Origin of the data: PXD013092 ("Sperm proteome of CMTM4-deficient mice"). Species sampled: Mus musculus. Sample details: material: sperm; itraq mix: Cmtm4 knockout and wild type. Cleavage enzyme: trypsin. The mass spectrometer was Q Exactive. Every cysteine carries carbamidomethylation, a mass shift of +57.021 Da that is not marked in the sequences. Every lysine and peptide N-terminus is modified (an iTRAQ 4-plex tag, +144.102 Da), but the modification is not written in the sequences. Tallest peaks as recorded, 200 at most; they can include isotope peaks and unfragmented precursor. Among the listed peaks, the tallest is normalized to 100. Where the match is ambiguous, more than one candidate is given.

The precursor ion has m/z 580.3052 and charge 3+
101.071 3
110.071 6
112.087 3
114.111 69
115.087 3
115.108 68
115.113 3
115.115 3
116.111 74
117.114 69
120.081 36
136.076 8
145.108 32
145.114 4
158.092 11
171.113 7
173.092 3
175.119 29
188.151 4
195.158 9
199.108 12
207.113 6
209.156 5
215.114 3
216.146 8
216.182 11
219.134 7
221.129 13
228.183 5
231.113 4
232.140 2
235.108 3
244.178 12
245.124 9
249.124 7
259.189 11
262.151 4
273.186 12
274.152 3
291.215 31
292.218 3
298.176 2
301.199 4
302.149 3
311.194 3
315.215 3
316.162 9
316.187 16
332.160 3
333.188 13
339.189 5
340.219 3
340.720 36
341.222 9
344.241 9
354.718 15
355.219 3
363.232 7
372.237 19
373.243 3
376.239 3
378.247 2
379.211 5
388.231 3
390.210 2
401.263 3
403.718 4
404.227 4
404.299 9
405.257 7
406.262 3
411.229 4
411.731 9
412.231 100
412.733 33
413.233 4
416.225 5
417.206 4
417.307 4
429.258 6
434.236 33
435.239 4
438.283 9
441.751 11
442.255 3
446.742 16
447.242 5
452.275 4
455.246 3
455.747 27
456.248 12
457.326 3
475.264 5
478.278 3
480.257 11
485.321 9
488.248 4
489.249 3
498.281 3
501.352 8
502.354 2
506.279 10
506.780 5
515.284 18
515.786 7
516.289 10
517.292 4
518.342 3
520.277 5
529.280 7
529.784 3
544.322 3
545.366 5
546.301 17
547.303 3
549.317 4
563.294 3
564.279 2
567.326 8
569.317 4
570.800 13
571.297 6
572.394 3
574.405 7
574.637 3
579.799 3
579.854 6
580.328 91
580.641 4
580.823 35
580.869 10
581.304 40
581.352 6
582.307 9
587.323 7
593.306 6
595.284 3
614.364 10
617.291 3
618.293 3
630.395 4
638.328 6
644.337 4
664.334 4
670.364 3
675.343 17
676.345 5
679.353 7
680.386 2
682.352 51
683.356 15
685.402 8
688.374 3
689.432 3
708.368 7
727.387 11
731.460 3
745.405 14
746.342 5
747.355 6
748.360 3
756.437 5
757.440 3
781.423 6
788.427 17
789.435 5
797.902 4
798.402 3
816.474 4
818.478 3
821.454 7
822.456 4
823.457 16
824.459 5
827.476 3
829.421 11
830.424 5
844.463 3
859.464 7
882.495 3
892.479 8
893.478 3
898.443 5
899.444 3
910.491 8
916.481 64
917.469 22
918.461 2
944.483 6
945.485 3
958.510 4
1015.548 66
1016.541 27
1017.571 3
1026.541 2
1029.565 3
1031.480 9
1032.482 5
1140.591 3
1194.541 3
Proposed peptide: KQYDSFTFTASR, 99%
Modifications: only the fixed ones | Molecular formula: C73[13C]6H119N19[15N]2O23 | Precursor error: +0.5 ppm | Intensity explained: 44% | Cleavages seen: 10 of 11 | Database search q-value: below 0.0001 | Species: Mus musculus | Measured neutral mass: 1737.894 Da | Order taken from the database: T7-F8
Annotated peaks: 175.12: y1+; 262.15: y2+; 333.19: y3+; 434.24: y4+; 682.35: y6+; 829.42: y7+; 1031.48: y9+; 1194.54: y10+; 417.31: b1+; 209.16: b1++; 545.37: b2+; 273.19: b2++; 354.72: b3++; 823.46: b4+; 412.23: b4++; 910.49: b5+; 455.75: b5++; 529.28: b6++; 158.09: y1-NH3+; 245.12: y2-NH3+; 316.16: y3-NH3+; 416.23: y4-H2O+; 417.21: y4-NH3+; 563.29: y5-H2O+; 564.28: y5-NH3+; 898.44: y8-H2O+; 403.72: b4-NH3++; 892.48: b5-H2O+; 446.74: b5-H2O++; 520.28: b6-H2O++; 1140.59: b7-H2O+; 570.80: b7-H2O++; 644.34: b8-H2O++; 882.50: a5+; 101.07: immonium Q; 112.09: immonium R-NH3; 120.08: immonium F; 136.08: immonium Y; 145.11: intact tag; 114.11: reporter; 115.11: reporter; 115.11: reporter; 115.12: reporter; 116.11: reporter; 117.11: reporter; 355.22: b3++ M+1; 412.73: b4++ M+1; 413.23: b4++ M+2; 435.24: y4+ M+1; 447.24: b5-H2O++ M+1; 456.25: b5++ M+1; 529.78: b6++ M+1; 571.30: b7-H2O++ M+1; 683.36: y6+ M+1; 824.46: b4+ M+1; 830.42: y7+ M+1; 893.48: b5-H2O+ M+1; 899.44: y8-H2O+ M+1; 1032.48: y9+ M+1